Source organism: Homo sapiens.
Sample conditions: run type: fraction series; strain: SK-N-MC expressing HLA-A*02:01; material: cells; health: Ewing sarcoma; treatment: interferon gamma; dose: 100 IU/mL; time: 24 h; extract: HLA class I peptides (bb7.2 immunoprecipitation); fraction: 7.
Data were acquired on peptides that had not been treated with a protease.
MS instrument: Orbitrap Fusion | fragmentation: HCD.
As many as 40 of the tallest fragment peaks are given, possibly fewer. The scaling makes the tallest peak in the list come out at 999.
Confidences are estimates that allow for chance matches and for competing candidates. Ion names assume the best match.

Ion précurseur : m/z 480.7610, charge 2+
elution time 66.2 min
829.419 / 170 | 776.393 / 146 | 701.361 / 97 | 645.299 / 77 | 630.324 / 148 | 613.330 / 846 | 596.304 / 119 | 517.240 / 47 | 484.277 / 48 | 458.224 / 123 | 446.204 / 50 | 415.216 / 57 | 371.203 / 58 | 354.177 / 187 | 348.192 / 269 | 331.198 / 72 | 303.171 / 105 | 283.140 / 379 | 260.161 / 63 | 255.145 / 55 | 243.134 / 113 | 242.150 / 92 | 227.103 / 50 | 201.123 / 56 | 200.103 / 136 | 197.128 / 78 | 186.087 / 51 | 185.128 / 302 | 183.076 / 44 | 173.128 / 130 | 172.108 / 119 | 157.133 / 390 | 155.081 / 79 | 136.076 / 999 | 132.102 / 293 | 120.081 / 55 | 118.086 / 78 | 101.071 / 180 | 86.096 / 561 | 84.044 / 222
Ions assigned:
ion	m/z
y1	132.102
y2	260.161
y3	331.198
y6	613.330
y7	776.393
b2	185.128
b3	348.192
b6	630.324
b7	701.361
b8	829.419
y2-18	242.150
y2-17	243.134
y6-17	596.304
a2	157.133
int. PG	155.081
int. QA-28	172.108
int. GQ	186.087
int. QA	200.103
int. PGQ	283.140
int. PGQA	354.177
int. YPGQ	446.204
Q-17 immonium	84.044
L/I immonium	86.096
Q immonium	101.071
Y immonium	136.076
Assignment: ALYPGQAQL (99%)
PTMs: none
Formula: C44H69N11O13
Precursor mass error: -0.2 ppm
Matched intensity: 85%
Backbone bonds with an ion: 5 of 8
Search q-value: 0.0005
Source protein: Proton-activated chloride channel (PACC1, Q9H813)
Residues: 117-125
Species: Homo sapiens
Precursor neutral mass: 959.507 Da
Stretches of unproven order: A1-L2, P4-Q6